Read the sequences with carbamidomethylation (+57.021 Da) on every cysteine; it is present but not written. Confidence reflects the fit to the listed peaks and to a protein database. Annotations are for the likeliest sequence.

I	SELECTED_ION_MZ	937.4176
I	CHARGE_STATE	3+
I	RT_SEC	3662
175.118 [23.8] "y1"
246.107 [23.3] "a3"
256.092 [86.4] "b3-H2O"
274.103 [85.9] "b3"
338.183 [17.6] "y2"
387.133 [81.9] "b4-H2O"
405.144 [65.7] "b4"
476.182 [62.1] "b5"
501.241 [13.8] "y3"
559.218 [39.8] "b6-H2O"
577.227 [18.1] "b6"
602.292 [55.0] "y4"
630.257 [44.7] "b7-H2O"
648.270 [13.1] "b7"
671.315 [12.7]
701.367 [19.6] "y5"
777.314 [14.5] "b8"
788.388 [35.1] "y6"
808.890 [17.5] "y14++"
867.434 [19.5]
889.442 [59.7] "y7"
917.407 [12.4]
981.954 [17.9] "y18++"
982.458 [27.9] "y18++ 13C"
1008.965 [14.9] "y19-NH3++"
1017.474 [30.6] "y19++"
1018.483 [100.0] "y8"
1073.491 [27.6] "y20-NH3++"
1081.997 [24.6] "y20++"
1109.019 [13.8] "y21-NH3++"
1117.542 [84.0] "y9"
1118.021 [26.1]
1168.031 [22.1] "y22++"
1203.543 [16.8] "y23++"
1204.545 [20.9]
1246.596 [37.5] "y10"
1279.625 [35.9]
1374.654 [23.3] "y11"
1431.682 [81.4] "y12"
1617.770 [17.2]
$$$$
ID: [+42.0106]-SGSMATAEASGSDGKGQEVETSVTYYR
Certainty: 0.99
Not ruled out: none found
Modifications: acetylation on the N-terminus
Molecular formula: C115H180N32O48S
Calculated monoisotopic mass: 2809.2348 Da
Mass error: -1.4 ppm
Bond coverage: 20 of 26
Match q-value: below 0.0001
Source protein: Cytochrome b5 type B (CYB5B, O43169)
Protein positions: 2-28
Species: Homo sapiens
Order not shown by the fragments: S1-S3, S10-D13, G14-K15

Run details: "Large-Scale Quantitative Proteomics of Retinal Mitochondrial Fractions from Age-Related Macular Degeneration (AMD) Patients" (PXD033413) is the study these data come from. Sampled organism(s): Homo sapiens. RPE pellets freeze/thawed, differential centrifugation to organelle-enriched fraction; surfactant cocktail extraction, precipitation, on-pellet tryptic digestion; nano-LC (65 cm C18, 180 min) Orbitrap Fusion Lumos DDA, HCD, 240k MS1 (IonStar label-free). Digest: trypsin. Measured on Orbitrap Fusion Lumos.